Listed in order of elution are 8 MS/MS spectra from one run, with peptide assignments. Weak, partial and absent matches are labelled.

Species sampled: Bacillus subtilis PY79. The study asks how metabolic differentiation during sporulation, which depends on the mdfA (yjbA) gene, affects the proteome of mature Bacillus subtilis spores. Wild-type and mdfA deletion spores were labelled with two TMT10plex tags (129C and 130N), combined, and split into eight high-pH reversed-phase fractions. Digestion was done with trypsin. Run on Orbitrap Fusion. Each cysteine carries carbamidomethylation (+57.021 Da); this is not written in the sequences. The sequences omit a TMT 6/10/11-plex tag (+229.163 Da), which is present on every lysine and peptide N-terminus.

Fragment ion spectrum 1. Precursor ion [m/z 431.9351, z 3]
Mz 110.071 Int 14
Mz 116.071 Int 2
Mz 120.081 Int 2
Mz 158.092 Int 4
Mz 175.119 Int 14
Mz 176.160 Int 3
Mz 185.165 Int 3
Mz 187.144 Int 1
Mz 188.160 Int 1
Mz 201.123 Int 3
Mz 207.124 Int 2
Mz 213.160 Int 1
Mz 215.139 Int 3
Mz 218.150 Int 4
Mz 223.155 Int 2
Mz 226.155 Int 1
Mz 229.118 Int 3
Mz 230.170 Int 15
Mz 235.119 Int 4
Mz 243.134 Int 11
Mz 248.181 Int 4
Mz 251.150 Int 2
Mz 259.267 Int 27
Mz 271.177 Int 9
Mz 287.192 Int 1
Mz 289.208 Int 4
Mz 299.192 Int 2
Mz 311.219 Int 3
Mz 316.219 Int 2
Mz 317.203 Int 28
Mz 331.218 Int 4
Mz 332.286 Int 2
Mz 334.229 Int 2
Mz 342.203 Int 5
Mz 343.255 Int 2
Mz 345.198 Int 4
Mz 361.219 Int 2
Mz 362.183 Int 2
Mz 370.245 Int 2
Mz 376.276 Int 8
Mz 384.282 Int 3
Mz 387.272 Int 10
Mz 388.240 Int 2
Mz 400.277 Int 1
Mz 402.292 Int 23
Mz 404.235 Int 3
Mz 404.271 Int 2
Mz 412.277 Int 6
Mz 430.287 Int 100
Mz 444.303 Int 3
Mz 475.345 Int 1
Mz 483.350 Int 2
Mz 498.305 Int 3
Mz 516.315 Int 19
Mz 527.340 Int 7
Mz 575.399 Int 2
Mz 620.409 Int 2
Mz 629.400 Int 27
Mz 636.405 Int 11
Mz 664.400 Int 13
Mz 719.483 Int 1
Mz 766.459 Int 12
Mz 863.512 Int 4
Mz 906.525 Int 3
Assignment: SIPHLEVIR as its M+1 isotope - 99%
Share of listed intensity explained: 78%; Bonds covered: 7 of 8; Residues whose order the peaks leave open: V7-I8
Peak identities:
175.119 → y1
387.272 → y3
516.315 → y4
629.400 → y5
766.459 → y6
863.512 → y7
317.203 → b1
430.287 → b2
527.340 → b3
664.400 → b4
906.525 → b6
158.092 → y1-NH3
271.177 → y2-NH3
370.245 → y3-NH3
498.305 → y4-H2O
412.277 → b2-H2O
289.208 → a1
402.292 → a2
636.405 → a4
185.165 → internal VI-CO
201.123 → internal EV-CO
207.124 → internal PH-CO
213.160 → internal VI
215.139 → internal LE-CO
223.155 → internal HL-CO
229.118 → internal EV
235.119 → internal PH
243.134 → internal LE
251.150 → internal HL
342.203 → internal LEV
110.071 → immonium H
230.170 → whole tag

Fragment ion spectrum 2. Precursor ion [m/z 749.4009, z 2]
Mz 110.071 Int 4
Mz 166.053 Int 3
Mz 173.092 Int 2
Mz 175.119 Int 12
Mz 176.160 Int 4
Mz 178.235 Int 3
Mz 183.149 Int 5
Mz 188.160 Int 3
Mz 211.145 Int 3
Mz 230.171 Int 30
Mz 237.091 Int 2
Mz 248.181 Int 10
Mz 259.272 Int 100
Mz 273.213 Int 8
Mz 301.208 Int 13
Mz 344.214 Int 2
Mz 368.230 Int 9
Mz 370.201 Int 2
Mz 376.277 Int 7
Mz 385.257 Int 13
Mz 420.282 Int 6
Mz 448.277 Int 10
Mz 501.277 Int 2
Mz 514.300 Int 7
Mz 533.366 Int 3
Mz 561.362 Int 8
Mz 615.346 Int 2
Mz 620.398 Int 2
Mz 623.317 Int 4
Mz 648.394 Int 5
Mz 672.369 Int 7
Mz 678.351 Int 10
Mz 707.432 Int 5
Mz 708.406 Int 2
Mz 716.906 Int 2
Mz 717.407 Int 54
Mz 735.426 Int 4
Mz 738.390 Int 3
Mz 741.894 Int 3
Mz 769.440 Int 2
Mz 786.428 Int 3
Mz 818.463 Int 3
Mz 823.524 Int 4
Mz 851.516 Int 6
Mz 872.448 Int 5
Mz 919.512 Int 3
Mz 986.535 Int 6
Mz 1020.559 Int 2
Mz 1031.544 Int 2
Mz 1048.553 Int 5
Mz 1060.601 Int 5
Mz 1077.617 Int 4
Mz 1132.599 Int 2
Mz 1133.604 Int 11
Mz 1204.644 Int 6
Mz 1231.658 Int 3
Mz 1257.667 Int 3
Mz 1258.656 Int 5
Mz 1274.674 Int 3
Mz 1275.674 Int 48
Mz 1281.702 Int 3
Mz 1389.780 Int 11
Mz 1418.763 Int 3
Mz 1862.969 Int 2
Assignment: AFLSSM[Oxidation]TEPIR as its M+1 isotope - 99%
Share of listed intensity explained: 42%; Bonds covered: 9 of 10; Protein: Uncharacterized protein YkgA (ykgA, O34497); Residues whose order the peaks leave open: P9-I10
Peak identities:
175.119 → y1
385.257 → y3
514.300 → y4
615.346 → y5
301.208 → b1
448.277 → b2
561.362 → b3
648.394 → b4
735.426 → b5
368.230 → y3-NH3
872.448 → y8-CH4SO
1132.599 → y10-CH4SO
818.463 → b6-CH4SO
919.512 → b7-CH4SO
1048.553 → b8-CH4SO
273.213 → a1
420.282 → a2
533.366 → a3
620.398 → a4
707.432 → a5
716.906 → precursor-CH4SO++
230.171 → whole tag
717.407 → precursor-CH4SO++ isotope
1133.604 → y10-CH4SO isotope

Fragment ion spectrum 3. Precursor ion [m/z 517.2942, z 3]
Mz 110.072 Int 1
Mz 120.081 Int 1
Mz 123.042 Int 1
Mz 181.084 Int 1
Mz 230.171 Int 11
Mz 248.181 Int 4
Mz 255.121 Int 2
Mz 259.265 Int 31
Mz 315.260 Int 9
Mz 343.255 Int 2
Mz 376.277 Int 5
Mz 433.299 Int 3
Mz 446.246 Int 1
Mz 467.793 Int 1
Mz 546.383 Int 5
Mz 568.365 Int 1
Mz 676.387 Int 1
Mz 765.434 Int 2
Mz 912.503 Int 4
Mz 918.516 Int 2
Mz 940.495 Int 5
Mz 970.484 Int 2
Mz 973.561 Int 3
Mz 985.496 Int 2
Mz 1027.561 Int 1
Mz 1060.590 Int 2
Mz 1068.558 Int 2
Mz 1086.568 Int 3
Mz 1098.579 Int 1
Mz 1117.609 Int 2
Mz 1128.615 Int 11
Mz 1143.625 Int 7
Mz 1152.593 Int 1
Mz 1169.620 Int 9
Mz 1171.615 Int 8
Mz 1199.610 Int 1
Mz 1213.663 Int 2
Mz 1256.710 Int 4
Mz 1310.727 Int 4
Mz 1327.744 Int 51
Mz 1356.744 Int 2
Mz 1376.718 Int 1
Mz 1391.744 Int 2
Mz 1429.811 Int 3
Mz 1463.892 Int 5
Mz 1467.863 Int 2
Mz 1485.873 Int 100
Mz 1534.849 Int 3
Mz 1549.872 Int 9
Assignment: IM[Oxidation]SYIEIGK and a sodium ion in place of a proton (+21.982 Da), position not fixed by the fragments - 40%
Peak identities:
376.277 → y1
433.299 → y2
546.383 → y3
973.561 → y6
1060.590 → y7
343.255 → b1
1143.625 → y8-CH4SO
676.387 → b4-CH4SO
940.495 → b6-CH4SO
315.260 → a1
1549.872 → precursor
230.171 → whole tag

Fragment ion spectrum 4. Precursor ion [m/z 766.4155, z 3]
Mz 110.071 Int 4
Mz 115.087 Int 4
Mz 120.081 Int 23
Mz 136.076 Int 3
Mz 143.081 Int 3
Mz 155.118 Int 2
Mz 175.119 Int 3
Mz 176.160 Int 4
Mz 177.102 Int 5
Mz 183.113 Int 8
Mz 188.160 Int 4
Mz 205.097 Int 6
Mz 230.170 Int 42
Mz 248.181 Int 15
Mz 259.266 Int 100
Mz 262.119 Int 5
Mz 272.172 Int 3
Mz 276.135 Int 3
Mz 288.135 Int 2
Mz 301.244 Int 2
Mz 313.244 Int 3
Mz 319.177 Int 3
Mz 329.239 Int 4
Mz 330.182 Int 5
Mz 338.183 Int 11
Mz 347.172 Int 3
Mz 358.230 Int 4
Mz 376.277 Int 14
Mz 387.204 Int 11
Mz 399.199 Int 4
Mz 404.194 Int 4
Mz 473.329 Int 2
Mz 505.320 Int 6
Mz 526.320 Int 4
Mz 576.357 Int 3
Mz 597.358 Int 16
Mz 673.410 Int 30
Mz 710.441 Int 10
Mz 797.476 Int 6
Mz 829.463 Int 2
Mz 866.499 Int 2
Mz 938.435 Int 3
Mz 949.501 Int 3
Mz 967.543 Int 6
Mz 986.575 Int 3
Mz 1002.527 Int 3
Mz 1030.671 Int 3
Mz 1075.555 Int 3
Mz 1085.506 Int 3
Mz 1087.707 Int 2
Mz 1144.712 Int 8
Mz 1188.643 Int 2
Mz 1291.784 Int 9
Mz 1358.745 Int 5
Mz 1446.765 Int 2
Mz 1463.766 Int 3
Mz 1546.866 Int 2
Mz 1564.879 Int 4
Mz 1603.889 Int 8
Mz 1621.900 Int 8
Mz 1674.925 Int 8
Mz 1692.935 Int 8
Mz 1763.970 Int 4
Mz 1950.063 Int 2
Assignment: QPAAISSTILFNQTAADYR as its M+1 isotope - 99%
Share of listed intensity explained: 28%; Bonds covered: 9 of 18; Protein: AB hydrolase superfamily protein YdjP (ydjP, O34592); Residues whose order the peaks leave open: P2-A3, S7-L10, N12-D17
Peak identities:
175.119 → y1
338.183 → y2
938.435 → y8
1085.506 → y9
358.230 → b1
526.320 → b3
597.358 → b4
710.441 → b5
797.476 → b6
866.499 → b7-H2O
967.543 → b8-H2O
120.081 → immonium F
136.076 → immonium Y
230.170 → whole tag

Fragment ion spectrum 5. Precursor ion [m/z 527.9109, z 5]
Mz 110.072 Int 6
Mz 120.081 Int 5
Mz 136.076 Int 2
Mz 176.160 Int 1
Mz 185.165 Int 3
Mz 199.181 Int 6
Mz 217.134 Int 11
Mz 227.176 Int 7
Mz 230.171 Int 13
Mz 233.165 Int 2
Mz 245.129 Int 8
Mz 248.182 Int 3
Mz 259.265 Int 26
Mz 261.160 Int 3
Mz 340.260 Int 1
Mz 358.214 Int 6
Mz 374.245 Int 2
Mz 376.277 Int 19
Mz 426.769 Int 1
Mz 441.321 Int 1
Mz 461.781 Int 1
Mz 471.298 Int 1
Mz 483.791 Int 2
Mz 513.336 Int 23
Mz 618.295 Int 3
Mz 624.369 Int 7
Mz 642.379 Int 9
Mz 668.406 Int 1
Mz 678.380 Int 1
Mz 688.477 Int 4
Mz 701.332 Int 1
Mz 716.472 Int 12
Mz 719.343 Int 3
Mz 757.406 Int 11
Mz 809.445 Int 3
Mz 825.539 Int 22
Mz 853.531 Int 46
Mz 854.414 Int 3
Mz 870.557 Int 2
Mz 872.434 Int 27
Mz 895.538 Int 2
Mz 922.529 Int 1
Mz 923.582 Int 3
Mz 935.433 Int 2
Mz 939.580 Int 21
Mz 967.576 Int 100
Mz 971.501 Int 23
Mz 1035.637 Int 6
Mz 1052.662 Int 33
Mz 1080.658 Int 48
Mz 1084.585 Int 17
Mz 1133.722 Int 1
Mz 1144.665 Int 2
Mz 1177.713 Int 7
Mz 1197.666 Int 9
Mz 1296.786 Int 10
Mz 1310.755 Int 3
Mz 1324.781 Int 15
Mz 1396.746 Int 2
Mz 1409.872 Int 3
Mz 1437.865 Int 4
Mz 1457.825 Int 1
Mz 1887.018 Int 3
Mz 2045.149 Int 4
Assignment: EKHNLPFLLLVDDEHK as its M+1 isotope - 99%
Share of listed intensity explained: 87%; Bonds covered: 14 of 15; Protein: Peroxiredoxin Bcp (ygaF, Q796Y8); Residues whose order the peaks leave open: E1-K2
Peak identities:
376.277 → y1
513.336 → y2
642.379 → y3
757.406 → y4
872.434 → y5
971.501 → y6
1084.585 → y7
1197.666 → y8
1310.755 → y9
1457.825 → y10
716.472 → b2
853.531 → b3
967.576 → b4
1080.658 → b5
1177.713 → b6
1324.781 → b7
1437.865 → b8
624.369 → y3-H2O
688.477 → a2
825.539 → a3
939.580 → a4
1052.662 → a5
1296.786 → a7
1409.872 → a8
199.181 → internal LL-CO
217.134 → internal PF-CO
227.176 → internal LL
233.165 → internal FL-CO
245.129 → internal PF
261.160 → internal FL
340.260 → internal LLL
358.214 → internal LPF
374.245 → internal FLL
471.298 → internal LPFL
110.072 → immonium H
120.081 → immonium F
230.171 → whole tag

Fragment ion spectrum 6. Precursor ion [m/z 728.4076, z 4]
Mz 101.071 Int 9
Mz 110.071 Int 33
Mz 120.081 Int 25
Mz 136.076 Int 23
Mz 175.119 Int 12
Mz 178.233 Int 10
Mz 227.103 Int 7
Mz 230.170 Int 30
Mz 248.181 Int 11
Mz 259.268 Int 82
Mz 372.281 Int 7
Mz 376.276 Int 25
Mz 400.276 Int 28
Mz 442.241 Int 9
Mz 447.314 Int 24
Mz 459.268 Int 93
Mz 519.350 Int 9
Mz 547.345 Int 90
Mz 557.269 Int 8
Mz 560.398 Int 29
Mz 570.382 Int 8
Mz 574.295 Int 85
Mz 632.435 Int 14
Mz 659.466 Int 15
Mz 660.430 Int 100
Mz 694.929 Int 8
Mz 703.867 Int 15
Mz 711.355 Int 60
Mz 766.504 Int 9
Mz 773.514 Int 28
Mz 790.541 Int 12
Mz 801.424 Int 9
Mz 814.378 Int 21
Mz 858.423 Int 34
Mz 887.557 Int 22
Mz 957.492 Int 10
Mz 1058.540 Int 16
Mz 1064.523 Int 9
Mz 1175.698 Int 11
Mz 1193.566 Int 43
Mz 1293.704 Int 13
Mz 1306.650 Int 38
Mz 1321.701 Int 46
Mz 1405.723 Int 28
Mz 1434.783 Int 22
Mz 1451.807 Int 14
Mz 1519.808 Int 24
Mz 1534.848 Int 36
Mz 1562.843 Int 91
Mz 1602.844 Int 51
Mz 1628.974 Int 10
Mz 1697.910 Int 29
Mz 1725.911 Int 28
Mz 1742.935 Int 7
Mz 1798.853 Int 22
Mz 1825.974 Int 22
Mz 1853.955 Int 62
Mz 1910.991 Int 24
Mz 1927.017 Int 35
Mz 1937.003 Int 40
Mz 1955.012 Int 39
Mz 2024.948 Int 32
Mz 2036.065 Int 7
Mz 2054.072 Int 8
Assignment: GEGPEDLHELVLTLGSQM[Oxidation]VVLAK as its M+1 isotope - 90%
Share of listed intensity explained: 17%; Bonds covered: 9 of 22; Protein: Pyrimidine-nucleoside phosphorylase (pdp, P39142); Residues whose order the peaks leave open: G1-D6, L7-H8, L12-V19
Peak identities:
376.276 → y1
447.314 → y2
560.398 → y3
659.466 → y4
814.378 → b6
1064.523 → b8
1193.566 → b9
1306.650 → b10
1405.723 → b11
801.424 → b13-H2O++
101.071 → immonium Q
110.071 → immonium H
230.170 → whole tag

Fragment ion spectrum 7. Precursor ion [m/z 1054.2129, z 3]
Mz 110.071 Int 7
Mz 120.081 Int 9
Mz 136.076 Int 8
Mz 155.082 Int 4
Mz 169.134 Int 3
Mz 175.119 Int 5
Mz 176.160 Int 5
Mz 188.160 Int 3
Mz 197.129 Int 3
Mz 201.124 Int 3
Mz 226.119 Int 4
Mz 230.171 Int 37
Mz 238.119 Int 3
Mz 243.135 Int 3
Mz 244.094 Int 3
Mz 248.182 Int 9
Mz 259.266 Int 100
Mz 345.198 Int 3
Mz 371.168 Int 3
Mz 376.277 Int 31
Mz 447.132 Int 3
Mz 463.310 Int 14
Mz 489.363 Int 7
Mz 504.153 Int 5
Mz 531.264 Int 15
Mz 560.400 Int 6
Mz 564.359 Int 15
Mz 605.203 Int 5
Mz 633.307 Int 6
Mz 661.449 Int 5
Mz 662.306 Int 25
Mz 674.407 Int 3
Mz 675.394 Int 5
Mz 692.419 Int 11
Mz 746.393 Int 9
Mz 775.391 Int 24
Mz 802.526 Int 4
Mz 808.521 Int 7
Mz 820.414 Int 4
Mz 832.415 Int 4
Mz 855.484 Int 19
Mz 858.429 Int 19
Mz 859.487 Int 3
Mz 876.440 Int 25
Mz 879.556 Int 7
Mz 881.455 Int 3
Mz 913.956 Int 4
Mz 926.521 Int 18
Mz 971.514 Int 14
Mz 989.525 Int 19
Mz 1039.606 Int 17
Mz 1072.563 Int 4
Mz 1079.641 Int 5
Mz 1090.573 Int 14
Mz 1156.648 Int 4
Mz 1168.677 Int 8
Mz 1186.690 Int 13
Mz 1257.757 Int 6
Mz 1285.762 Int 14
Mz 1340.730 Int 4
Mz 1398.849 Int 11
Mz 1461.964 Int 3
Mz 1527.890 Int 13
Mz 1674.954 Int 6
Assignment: DADMITITGCGNDLIDSVLAYQTSK as its M+1 isotope - 85%
Share of listed intensity explained: 51%; Bonds covered: 15 of 24; Protein: Spore germination lipase LipC (lipC, P42969); Residues whose order the peaks leave open: A2-D3, G9-I15, D16-V18
Peak identities:
376.277 → y1
463.310 → y2
564.359 → y3
692.419 → y4
855.484 → y5
926.521 → y6
1039.606 → y7
1340.730 → y10
345.198 → b1
531.264 → b3
662.306 → b4
775.391 → b5
876.440 → b6
989.525 → b7
1090.573 → b8
674.407 → y4-H2O
675.394 → y4-NH3
858.429 → b6-H2O
971.514 → b7-H2O
1072.563 → b8-H2O
447.132 → internal CGND
136.076 → immonium Y
230.171 → whole tag

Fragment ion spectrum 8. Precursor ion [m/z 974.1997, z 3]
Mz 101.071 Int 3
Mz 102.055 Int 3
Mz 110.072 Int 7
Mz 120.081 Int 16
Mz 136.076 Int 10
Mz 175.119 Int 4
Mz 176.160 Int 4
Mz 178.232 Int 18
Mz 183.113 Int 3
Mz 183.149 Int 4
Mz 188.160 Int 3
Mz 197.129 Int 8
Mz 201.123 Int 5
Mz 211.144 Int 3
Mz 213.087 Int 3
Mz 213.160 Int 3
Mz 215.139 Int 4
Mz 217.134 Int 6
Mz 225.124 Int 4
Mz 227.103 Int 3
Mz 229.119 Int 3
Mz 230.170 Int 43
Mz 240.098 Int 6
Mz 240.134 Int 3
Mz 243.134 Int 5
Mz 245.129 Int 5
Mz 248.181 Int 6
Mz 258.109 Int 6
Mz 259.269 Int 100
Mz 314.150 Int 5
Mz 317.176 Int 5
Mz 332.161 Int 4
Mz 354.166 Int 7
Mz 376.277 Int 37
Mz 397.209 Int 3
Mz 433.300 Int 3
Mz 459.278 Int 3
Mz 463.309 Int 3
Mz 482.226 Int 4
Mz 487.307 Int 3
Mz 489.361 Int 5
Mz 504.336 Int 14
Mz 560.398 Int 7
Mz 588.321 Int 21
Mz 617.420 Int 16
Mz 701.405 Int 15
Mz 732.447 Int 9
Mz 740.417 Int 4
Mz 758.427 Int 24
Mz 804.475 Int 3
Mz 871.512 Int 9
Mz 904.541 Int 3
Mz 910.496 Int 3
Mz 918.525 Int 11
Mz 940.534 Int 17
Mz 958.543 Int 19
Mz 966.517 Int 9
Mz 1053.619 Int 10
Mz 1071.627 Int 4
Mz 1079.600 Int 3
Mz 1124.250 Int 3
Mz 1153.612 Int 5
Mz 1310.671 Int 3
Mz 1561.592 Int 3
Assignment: SAAEIGISLPFSIEDLEWDLQK as its M+1 isotope - 99%
Share of listed intensity explained: 49%; Bonds covered: 12 of 21; Protein: D-alanine aminotransferase (dat, O07597); Residues whose order the peaks leave open: S1-A3, P10-E17
Peak identities:
376.277 → y1
504.336 → y2
617.420 → y3
732.447 → y4
918.525 → y5
459.278 → b3
588.321 → b4
701.405 → b5
758.427 → b6
871.512 → b7
958.543 → b8
1071.627 → b9
487.307 → y2-NH3
740.417 → b6-H2O
940.534 → b8-H2O
1053.619 → b9-H2O
314.150 → internal PFS-H2O
332.161 → internal PFS
101.071 → immonium Q
102.055 → immonium E
120.081 → immonium F
230.170 → whole tag